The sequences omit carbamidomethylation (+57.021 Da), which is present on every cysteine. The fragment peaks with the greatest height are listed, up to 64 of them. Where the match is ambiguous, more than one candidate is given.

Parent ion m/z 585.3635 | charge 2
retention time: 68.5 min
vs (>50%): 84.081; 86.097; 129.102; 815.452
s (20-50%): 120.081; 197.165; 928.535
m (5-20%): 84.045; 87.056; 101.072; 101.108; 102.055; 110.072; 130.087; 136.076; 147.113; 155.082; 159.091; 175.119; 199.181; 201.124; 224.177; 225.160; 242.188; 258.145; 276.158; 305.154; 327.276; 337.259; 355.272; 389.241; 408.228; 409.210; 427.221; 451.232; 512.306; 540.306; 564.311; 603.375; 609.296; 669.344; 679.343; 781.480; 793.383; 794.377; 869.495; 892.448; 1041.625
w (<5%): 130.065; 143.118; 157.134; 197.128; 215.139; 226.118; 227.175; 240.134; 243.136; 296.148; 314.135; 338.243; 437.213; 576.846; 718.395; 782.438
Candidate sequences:
1. KLLPDTILEK (0.99)
Calculated mass: 1168.7067 Da; Precursor mass error: +4.9 ppm; Intensity explained: 70%; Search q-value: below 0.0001; Source protein: U3 small nucleolar RNA-associated protein NOL7 (NOL7, Q9UMY1); Position in protein: 112-121; Organism: Homo sapiens; Measured neutral mass: 1168.712 Da; Order taken from the database: T6-I7
Ion assignments:
m/z 129.102: y1-H2O
m/z 84.081: imm. K-NH3
m/z 815.452: y7
m/z 86.097: imm. L/I
m/z 928.535: y8
m/z 147.113: y1
m/z 355.272: b3
m/z 84.045: imm. E-H2O
m/z 1041.625: y9
m/z 337.259: b3-H2O
m/z 101.108: a1
m/z 540.306: internal-PDTIL
m/z 408.228: y7^2
m/z 130.087: y1-NH3
m/z 603.375: y5
m/z 427.221: internal-LPDT
m/z 389.241: y3
m/z 669.344: internal-PDTILE
m/z 225.160: b2-NH3
m/z 102.055: imm. E
m/z 276.158: y2
m/z 781.480: b7
m/z 199.181: internal-LL-CO
m/z 242.188: b2
m/z 258.145: y2-H2O
m/z 512.306: b9^2
m/z 224.177: b2-H2O
m/z 327.276: a3
m/z 314.135: internal-PDT
m/z 576.846: p-NH3^2
m/z 338.243: b3-NH3
m/z 227.175: internal-LL
m/z 197.128: internal-TI-H2O
m/z 215.139: internal-TI
m/z 718.395: y6
m/z 243.136: internal-LE

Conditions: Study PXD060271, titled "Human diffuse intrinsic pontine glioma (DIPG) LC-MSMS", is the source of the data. The analysed material came from Homo sapiens. The sample: material: cells; extract: anti-Flag immunoprecipitation. The peptides result from digestion with trypsin. MS2 spectra: HCD, acquired on Q Exactive HF.